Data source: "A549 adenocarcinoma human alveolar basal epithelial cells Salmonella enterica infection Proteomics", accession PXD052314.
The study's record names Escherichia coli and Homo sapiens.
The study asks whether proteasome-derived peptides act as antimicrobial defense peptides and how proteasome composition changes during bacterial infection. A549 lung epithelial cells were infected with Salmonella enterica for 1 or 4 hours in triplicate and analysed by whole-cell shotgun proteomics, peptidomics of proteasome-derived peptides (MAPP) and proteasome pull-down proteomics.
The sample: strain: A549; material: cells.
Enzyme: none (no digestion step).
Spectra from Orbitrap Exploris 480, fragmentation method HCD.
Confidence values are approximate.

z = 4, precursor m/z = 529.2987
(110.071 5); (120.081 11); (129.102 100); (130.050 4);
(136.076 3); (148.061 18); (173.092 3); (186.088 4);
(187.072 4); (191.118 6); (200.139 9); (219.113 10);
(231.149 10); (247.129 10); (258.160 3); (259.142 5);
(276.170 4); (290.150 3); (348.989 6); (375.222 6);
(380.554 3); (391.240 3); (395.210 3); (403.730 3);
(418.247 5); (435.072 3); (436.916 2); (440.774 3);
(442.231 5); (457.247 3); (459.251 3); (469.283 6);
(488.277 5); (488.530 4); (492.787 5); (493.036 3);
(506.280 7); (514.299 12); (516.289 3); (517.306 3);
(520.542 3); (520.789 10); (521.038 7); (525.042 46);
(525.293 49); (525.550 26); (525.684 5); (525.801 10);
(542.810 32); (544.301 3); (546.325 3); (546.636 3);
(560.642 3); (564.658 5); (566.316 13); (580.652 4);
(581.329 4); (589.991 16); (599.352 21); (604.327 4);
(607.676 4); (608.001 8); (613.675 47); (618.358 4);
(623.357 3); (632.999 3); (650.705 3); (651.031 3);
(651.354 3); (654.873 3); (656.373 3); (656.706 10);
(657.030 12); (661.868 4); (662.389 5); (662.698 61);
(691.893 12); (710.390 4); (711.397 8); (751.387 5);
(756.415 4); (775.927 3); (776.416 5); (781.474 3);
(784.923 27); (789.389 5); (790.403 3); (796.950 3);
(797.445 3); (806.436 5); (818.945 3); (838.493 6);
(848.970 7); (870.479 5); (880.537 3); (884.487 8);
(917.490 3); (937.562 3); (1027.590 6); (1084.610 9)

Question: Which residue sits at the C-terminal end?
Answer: Glutamate (E)

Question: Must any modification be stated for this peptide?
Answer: Modifications to report: none.

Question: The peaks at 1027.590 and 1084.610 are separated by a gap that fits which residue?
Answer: Gap 57.020: glycine (G), residue mass 57.021.

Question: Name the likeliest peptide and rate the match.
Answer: KFAAKGEGQLGPAERAKKVE, high

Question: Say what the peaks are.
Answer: 148.061 (y1) | 247.129 (y2) | 375.222 (y3) | 1027.590 (y9) | 514.299 (y9²⁺) | 1084.610 (y10) | 542.810 (y10²⁺) | 599.352 (y11²⁺) | 691.893 (y13²⁺) | 756.415 (y14²⁺) | 784.923 (y15²⁺) | 848.970 (y16²⁺) | 566.316 (y16³⁺) | 884.487 (y17²⁺) | 589.991 (y17³⁺) | 613.675 (y18³⁺) | 662.698 (y19³⁺) | 276.170 (b2) | 418.247 (b4) | 917.490 (b9) | 459.251 (b9²⁺) | 544.301 (b11²⁺) | 806.436 (b16²⁺) | 870.479 (b17²⁺) | 580.652 (b17³⁺) | 623.357 (b18³⁺) | 656.373 (b19³⁺) | 130.050 (y1-H2O) | 654.873 (y12-NH3²⁺) | 775.927 (y15-H2O²⁺) | 776.416 (y15-NH3²⁺) | 258.160 (b2-H2O) | 259.142 (b2-NH3) | 525.042 (precursor-NH3⁴⁺) | 186.088 (GQ internal) | 187.072 (GE internal) | 191.118 (FA-CO internal) | 200.139 (AK internal) | 219.113 (FA internal) | 290.150 (FAA internal) | 120.081 (imm. F) | 525.293 (precursor-NH3⁴⁺ isotope)

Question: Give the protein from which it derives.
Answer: Elongation factor 2 (EEF2, P13639, Homo sapiens), residues 235 to 254.

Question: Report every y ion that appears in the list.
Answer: y1, y2, y3, y9, y10, y11, y13, y14, y15, y16, y17, y18 and y19.

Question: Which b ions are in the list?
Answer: b2, b4, b9, b11, b16, b17, b18 and b19.

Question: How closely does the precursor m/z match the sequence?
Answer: The m/z should be 529.2984 in theory, so the error is +0.6 ppm.